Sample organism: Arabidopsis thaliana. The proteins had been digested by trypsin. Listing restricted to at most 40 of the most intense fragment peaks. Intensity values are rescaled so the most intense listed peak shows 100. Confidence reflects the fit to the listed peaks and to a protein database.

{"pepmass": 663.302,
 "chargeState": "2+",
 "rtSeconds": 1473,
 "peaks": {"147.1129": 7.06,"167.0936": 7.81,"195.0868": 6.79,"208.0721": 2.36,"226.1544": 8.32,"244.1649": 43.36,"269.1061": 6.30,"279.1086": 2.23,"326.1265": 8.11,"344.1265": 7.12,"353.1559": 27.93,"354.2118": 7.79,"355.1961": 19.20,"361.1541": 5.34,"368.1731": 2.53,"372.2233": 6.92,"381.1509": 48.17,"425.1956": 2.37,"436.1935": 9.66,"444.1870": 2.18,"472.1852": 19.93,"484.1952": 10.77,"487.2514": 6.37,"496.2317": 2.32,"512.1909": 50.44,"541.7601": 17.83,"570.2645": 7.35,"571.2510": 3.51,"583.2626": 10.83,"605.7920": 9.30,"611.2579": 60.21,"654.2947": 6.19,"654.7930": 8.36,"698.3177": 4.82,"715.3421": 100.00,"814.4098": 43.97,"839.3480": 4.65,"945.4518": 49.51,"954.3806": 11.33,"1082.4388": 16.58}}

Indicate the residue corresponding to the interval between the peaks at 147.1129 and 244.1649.
Taking the difference yields 97.0520, in agreement with proline (P), residue mass 97.0528.

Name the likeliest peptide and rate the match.
DAGHMVPMDQPK
Probability correct: 0.99
Competing matches: nothing close

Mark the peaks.
715.34 y(6); 611.26 b(6); 512.19 b(5); 945.45 y(8); 381.15 b(4); 814.41 y(7); 244.16 y(2); 353.16 a(4); 472.19 internal-PMDQ; 355.20 y(3)-NH3; 541.76 y(9)++; 1082.44 b(10); 954.38 b(9); 583.26 a(6); 484.20 a(5); 605.79 y(11)++; 654.79 p-NH3++; 226.15 y(2)-H2O; 326.13 internal-GHM; 167.09 internal-GH-CO; 354.21 y(3)-H2O; 570.26 y(10)++; 344.13 internal-PMD; 147.11 y(1); 372.22 y(3); 195.09 internal-GH; 487.25 y(4); 269.11 internal-HM; 654.29 p-H2O++; 698.32 y(6)-NH3; 839.35 b(8); 368.17 internal-HMV; 425.20 internal-GHMV

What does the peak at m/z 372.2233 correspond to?
It is y(3) at m/z 372.2233: the last 3 residues (QPK), charge 1+.